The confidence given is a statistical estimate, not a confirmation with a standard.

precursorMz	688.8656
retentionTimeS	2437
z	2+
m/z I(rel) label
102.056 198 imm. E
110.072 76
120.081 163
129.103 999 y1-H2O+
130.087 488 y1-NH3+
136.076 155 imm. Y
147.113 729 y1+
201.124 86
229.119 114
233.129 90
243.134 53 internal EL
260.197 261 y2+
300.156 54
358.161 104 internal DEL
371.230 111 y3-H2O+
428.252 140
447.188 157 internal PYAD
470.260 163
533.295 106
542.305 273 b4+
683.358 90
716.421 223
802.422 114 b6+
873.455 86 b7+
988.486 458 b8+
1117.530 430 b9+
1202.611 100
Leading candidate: [+57.0215]-NRLTPYADELK
Assignment confidence: tentative, 60%

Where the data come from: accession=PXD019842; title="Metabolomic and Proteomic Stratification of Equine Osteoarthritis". The material is from Equus caballus. Proteins were subjected to digestion with trypsin. These spectra were measured on Q Exactive.